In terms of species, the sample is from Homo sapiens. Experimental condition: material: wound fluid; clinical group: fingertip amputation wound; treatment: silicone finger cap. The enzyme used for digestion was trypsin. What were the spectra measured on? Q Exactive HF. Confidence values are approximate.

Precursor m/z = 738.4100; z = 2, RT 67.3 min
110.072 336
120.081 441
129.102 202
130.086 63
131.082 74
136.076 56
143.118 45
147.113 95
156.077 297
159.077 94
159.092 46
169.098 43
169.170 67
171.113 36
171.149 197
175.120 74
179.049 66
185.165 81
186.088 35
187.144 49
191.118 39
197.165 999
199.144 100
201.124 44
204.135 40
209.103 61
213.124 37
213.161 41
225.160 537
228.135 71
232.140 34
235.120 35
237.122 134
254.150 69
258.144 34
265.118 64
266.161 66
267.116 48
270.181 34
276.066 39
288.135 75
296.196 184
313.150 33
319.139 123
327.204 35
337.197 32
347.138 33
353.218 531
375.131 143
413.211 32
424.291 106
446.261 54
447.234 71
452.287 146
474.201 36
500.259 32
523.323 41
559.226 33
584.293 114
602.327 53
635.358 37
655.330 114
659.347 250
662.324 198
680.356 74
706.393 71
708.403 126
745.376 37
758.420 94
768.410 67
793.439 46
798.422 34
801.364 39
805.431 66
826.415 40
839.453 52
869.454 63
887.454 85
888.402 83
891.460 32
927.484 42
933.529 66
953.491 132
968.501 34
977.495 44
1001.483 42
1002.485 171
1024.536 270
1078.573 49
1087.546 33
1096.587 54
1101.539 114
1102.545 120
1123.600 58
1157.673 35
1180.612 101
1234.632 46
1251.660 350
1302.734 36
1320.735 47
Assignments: 156.077 y1 +H | 319.139 y2 +Y | 447.234 y3 +K | 584.293 y4 +H | 655.330 y5 +A | 768.410 y6 +L | 839.453 y7 +A | 953.491 y8 +N | 1024.536 y9 +A | 1123.600 y10 +V | 1180.612 y11 +G | 1251.660 y12 +A | 225.160 b2 +[+26.0157]-VV | 296.196 b3 +A | 353.218 b4 +G | 452.287 b5 +V | 523.323 b6 +A | 708.403 b8 +NA | 1157.673 b12 | 1320.735 b13 +Y | 1234.632 y12-NH3 | 1302.734 b13-H2O | 197.165 a2 | 424.291 a5 | 143.118 int VA-CO | 171.113 int VA | 186.088 int AN | 209.103 int AH | 228.135 int VAG | 266.161 int HK | 327.204 int VAGV | 337.197 int AHK | 500.259 int AHKY | 110.072 immonium H | 136.076 immonium Y
First choice: [+26.0157]-VVAGVANALAHKYH
Confidence: 0.85
Other contenders: none in contention
Explained intensity: 52% | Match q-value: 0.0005 | Precursor neutral mass: 1474.805 Da | Order not fixed by the main ion series: V1-V2